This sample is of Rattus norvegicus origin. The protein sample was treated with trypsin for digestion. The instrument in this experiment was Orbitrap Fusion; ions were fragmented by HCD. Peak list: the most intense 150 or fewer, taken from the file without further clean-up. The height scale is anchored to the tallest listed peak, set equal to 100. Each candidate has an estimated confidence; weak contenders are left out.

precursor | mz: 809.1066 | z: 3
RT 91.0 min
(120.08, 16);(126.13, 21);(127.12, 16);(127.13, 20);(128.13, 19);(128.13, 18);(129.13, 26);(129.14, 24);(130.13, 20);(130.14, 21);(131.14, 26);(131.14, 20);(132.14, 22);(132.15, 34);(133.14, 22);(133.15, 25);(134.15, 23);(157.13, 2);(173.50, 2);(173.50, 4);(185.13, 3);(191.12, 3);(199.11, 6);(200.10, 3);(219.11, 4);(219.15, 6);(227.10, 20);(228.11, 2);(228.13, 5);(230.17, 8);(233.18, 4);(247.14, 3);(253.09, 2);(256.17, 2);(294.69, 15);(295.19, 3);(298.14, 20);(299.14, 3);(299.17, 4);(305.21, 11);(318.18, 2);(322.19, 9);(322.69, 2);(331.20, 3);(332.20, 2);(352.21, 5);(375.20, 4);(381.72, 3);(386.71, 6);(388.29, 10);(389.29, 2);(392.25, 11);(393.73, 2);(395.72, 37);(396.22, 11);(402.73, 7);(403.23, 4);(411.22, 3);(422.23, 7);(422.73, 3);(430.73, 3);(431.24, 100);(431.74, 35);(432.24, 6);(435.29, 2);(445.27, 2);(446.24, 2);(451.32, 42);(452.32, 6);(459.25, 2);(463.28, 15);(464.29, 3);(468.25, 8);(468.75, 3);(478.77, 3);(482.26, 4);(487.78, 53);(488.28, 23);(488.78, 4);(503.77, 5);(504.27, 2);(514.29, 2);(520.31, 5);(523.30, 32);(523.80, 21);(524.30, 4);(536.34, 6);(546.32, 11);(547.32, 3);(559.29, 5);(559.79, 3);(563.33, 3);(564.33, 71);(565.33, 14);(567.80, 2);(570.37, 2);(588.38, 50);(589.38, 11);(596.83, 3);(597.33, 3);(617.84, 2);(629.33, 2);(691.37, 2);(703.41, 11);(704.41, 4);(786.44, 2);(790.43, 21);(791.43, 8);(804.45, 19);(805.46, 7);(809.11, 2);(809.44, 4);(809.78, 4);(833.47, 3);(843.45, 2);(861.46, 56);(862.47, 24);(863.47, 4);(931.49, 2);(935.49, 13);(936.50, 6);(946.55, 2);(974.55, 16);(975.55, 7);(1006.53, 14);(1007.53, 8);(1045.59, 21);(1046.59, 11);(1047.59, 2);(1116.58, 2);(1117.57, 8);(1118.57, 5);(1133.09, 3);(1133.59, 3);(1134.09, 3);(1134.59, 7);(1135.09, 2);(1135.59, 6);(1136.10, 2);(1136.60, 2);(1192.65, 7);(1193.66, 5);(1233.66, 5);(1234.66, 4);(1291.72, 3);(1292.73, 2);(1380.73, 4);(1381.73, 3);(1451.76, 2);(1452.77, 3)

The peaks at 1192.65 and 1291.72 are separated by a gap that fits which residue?
It works out to 99.07, which fits valine (V) (residue mass 99.07).

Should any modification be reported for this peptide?
Yes, record a TMTpro tag on the N-terminus and a TMTpro tag on K17.

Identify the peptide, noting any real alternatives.
[+304.2071]-SATPEALAFVQAMTDHK[+304.2071]
Estimated probability: 0.99

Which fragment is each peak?
immonium F 120.08; reporter 126.13; reporter 127.12; reporter 127.13; reporter 128.13; reporter 128.13; reporter 129.13; reporter 129.14; reporter 130.13; reporter 130.14; reporter 131.14; reporter 131.14; reporter 132.14; reporter 132.15; reporter 133.14; reporter 133.15; reporter 134.15; int(AL-CO) 157.13; int(AL) 185.13; int(AF-CO) 191.12; int(TP) 199.11; int(QA) 200.10; int(AF) 219.11; int(FV-CO) 219.15; int(PE) 227.10; int(PE) 13C 228.11; int(VQ) 228.13; int(FV) 247.14; int(DH) 253.09; int(ALA) 256.17; y2++ 294.69; y2++ 13C 295.19; int(PEA) 298.14; int(PEA) 13C 299.14; int(VQA) 299.17; tag ion 305.21; int(AFV) 318.18; int(LAF) 332.20; y3++ 352.21; int(FVQ) 375.20; b1+ 392.25; y4-H2O++ 393.73; y4++ 402.73; int(ALAF) 403.23; int(PEAL) 411.22; a2+ 435.29; b2-H2O+ 445.27; int(AFVQ) 446.24; y1+ 451.32; y1+ 13C 452.32; y5-H2O++ 459.25; b2+ 463.28; b2+ 13C 464.29; y5++ 468.25; y5++ 13C 468.75; int(PEALA) 482.26; y6++ 503.77; y6++ 13C 504.27; a3+ 536.34; b3-H2O+ 546.32; b3-H2O+ 13C 547.32; y7-NH3++ 559.29; y7-NH3++ 13C 559.79; b3+ 564.33; b3+ 13C 565.33; y7++ 567.80; y2-H2O+ 570.37; y2+ 588.38; y2+ 13C 589.38; int(PEALAF) 629.33; y3+ 703.41; y3+ 13C 704.41; y4-H2O+ 786.44; b5+ 790.43; b5+ 13C 791.43; y4+ 804.45; y4+ 13C 805.46; prec+++ 809.11; prec+++ 13C 809.44; prec+++ 13C2 809.78; a6+ 833.47; b6-H2O+ 843.45; b6+ 861.46; b6+ 13C 862.47; b6+ 13C2 863.47; y14++ 931.49; y5+ 935.49; y5+ 13C 936.50; a7+ 946.55; b7+ 974.55; b7+ 13C 975.55; y6+ 1006.53; y6+ 13C 1007.53; b8+ 1045.59; b8+ 13C 1046.59; b8+ 13C2 1047.59; y7-H2O+ 1116.58; y7-NH3+ 1117.57; y7-NH3+ 13C 1118.57; y7+ 1134.59; y7+ 13C 1135.59; y7+ 13C2 1136.60; b9+ 1192.65; b9+ 13C 1193.66; y8+ 1233.66; y8+ 13C 1234.66; b10+ 1291.72; b10+ 13C 1292.73; y9+ 1380.73; y9+ 13C 1381.73; y10+ 1451.76; y10+ 13C 1452.77

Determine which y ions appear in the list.
y1, y2, y3, y4, y5, y6, y7, y8, y9, y10 and y14.

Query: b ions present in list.
b1, b2, b3, b5, b6, b7, b8, b9 and b10.